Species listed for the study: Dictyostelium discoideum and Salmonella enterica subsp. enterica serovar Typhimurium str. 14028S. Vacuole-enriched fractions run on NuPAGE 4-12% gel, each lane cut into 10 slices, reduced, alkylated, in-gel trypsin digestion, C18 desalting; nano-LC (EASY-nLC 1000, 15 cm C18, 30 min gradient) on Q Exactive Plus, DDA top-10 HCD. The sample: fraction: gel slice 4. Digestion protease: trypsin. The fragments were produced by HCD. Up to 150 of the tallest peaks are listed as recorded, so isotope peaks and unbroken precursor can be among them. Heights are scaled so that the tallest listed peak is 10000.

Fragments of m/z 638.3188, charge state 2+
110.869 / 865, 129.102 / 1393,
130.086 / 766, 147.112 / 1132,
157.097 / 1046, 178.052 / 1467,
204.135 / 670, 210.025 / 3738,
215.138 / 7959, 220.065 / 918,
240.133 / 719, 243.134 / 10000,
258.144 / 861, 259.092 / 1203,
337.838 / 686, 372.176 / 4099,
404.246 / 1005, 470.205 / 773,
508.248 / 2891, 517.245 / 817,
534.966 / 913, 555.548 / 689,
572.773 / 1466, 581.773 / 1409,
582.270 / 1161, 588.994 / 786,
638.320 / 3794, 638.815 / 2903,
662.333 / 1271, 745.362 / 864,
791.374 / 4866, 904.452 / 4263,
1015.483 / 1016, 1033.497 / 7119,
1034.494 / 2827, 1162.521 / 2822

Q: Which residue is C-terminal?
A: Residue: lysine (K).

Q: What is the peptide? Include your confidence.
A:
* IEEIEEEKEK [99%]

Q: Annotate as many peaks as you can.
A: 243.13 -> b2, 215.14 -> a2, 1033.50 -> y8, 791.37 -> y6, 904.45 -> y7, 372.18 -> b3, 638.32 -> parent^2, 638.82 -> parent^2+i, 508.25 -> y8-H2O^2, 1034.49 -> y8+i, 1162.52 -> y9, 572.77 -> y9-H2O^2, 581.77 -> y9^2, 129.10 -> y1-H2O, 662.33 -> y5, 259.09 -> internal EE, 582.27 -> y9^2+i, 147.11 -> y1, 1015.48 -> y8-H2O, 404.25 -> y3, 258.14 -> y2-H2O, 517.25 -> y8^2, 130.09 -> y1-NH3

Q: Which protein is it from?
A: Heat shock cognate 90 kDa protein (hspD, P54651, Dictyostelium discoideum), residues 236 to 245.